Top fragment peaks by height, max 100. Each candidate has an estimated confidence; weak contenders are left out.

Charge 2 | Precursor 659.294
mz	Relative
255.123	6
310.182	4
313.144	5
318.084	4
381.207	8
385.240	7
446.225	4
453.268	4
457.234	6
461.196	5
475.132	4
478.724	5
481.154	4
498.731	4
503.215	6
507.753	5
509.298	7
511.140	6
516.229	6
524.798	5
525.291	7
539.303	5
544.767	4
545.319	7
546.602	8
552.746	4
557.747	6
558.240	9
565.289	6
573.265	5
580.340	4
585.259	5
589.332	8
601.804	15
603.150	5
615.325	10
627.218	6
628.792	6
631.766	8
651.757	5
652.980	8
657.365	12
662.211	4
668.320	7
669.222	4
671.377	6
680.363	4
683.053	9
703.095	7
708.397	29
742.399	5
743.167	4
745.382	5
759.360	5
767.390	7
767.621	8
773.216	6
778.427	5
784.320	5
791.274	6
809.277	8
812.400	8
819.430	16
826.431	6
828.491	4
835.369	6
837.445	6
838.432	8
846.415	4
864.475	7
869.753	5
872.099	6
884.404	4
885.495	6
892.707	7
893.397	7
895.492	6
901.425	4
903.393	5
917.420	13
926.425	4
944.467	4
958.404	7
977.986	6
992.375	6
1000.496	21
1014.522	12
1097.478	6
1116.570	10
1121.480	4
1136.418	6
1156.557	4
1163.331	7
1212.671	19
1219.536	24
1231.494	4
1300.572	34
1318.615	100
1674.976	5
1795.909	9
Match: DSDYEQAKAKY (confidence 99%)
Molecular formula: C57H84N14O22; Explained intensity: 17%; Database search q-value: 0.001; Measured neutral mass: 1316.573 Da; Residues whose order the peaks leave open: S2-D3, K10-Y11
Assignments: 310.182 [y(2)] | 318.084 [b(3)] | 381.207 [y(3)] | 481.154 [b(4)] | 509.298 [y(4)] | 580.340 [y(5)] | 601.804 [y(10)++] | 708.397 [y(6)] | 791.274 [b(7)-H2O] | 809.277 [b(7)] | 819.430 [y(7)-H2O] | 837.445 [y(7)] | 1000.496 [y(8)] | 1097.478 [y(9)-H2O]

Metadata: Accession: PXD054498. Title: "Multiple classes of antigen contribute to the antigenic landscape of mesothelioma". The material is from Homo sapiens. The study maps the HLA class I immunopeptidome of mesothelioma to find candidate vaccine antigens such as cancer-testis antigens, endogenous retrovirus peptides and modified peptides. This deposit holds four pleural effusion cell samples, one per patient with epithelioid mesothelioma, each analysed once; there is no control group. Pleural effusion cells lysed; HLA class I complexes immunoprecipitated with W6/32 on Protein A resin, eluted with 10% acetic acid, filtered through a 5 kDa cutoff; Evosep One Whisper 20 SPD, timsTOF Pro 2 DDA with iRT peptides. Sample details: material: pleural effusion cells; clinical group: epithelioid malignant pleural mesothelioma; extract: HLA class I peptides (W6/32 immunoprecipitation). Was there a digestion step? No, the peptides were measured without protease treatment. What were the spectra measured on? Bruker Daltonics timsTOF series.